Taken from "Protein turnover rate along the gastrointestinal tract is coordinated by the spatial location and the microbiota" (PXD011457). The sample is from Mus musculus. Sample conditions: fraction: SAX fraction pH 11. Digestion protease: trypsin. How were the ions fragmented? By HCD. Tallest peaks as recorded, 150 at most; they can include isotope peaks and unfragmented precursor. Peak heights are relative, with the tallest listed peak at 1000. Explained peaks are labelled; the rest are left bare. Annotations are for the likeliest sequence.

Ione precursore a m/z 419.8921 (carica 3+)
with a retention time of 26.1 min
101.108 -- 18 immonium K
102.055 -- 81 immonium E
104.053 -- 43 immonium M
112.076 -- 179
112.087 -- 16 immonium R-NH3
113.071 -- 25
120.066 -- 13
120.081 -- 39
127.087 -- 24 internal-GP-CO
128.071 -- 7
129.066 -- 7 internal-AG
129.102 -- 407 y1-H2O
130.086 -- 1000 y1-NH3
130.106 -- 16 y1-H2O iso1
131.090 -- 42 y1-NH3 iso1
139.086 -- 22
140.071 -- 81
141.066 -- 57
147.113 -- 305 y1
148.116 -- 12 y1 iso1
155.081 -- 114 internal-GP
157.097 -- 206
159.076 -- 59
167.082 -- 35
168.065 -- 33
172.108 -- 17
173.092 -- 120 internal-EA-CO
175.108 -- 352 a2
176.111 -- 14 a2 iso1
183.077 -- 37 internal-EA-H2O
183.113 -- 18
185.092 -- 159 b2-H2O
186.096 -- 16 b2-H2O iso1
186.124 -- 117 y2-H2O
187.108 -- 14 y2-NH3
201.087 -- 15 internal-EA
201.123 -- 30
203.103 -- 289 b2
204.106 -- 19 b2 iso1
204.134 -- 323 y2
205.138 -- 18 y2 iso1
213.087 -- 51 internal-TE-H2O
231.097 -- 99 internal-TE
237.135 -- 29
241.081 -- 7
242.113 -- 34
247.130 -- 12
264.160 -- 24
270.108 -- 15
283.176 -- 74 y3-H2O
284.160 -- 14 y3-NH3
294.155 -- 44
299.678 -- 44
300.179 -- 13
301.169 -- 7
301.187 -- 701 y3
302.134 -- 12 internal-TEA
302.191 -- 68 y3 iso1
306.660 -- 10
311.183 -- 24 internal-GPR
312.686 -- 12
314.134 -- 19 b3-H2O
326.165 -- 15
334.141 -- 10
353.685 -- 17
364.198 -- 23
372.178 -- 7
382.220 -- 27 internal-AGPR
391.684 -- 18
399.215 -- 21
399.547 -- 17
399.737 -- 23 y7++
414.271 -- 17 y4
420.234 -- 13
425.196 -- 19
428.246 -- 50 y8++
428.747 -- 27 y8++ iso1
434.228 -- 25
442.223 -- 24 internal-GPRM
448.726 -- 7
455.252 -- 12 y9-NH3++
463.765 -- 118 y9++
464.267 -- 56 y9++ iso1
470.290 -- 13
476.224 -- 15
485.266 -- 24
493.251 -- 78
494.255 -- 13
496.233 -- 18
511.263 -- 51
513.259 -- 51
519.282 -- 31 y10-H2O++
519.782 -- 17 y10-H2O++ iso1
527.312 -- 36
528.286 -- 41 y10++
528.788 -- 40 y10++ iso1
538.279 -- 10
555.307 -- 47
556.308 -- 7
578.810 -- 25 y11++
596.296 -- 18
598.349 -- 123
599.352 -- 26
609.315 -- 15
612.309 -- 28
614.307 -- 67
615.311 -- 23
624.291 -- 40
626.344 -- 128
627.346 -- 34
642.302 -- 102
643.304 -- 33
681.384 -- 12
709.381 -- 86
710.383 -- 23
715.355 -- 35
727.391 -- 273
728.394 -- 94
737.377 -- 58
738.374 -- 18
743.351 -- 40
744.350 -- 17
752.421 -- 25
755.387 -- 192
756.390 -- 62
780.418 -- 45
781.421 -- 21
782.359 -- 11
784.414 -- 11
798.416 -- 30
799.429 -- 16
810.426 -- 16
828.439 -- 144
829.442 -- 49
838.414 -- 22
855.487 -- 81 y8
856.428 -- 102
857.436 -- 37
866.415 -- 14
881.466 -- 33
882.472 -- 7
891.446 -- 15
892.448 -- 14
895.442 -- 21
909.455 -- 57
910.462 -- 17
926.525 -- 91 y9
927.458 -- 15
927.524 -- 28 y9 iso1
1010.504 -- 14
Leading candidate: TTEAGPRMIPGK
Estimated confidence: confident
PTMs: none | Molecular formula: C53H92N16O17S | Theoretical neutral mass: 1256.6547 Da | Precursor error: -0.2 ppm | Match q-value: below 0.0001 | From protein: Microsomal triglyceride transfer protein large subunit (Mttp, O08601) | Taxon: Mus musculus | Precursor neutral mass: 1256.654 Da